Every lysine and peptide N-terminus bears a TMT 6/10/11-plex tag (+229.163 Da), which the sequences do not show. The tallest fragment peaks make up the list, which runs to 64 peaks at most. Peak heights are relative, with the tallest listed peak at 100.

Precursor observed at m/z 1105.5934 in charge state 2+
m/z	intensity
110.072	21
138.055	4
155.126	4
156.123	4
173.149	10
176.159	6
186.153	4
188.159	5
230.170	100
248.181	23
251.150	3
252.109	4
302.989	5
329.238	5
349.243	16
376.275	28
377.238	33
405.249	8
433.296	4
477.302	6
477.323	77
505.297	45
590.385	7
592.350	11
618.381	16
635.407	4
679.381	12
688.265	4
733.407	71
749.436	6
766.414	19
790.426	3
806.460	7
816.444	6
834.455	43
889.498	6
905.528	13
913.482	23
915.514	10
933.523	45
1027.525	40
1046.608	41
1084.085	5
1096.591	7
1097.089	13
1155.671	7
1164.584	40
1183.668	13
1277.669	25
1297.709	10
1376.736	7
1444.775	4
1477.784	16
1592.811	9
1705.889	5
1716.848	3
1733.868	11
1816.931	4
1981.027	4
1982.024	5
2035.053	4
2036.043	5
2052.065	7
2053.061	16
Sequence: FQLDTVLHNFSSDTK (firm)
Formula: C94[13C]8H158N22[15N]2O30 | Calculated mass: 2209.1785 Da | Bond coverage: 14 of 14 | Source protein: Nebulin (NEB, F6U1P4) | Protein's organism: Equus caballus | Neutral mass: 2209.172 Da | Stretches of unproven order: none
Fragment matches: 376.275 y1 | 477.323 y2 | 592.350 y3 | 679.381 y4 | 766.414 y5 | 913.482 y6 | 1027.525 y7 | 1164.584 y8 | 1277.669 y9 | 1376.736 y10 | 1477.784 y11 | 1592.811 y12 | 1705.889 y13 | 377.238 b1 | 505.297 b2 | 618.381 b3 | 733.407 b4 | 834.455 b5 | 933.523 b6 | 1046.608 b7 | 1183.668 b8 | 1297.709 b9 | 1444.775 b10 | 1733.868 b13 | 816.444 b5-H2O | 915.514 b6-H2O | 1716.848 b13-NH3 | 349.243 a1 | 477.302 a2 | 590.385 a3 | 806.460 a5 | 905.528 a6 | 1155.671 a8 | 1096.591 precursor-H2O 2+ | 1097.089 precursor-NH3 2+ | 251.150 internal-LH | 252.109 internal-HN | 110.072 immonium H | 230.170 whole tag

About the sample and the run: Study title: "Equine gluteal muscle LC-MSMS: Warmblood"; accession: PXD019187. Source organism: Equus caballus. Snap-frozen gluteal muscle in RIPA buffer; FASP trypsin digest; C18 desalting; TMT10 labelling, pooled; OFFGEL fractionation into 12 fractions; EASY-nLC 1200 C18 nano-LC; Q Exactive HF-X, top 20 HCD. The sample: strain: Warmblood; material: gluteus medius muscle; mixed groups: myofibrillar myopathy and control horses in one TMT10 set; extract: RIPA buffer protein extract, tryptic peptides. The protein sample was treated with trypsin for digestion.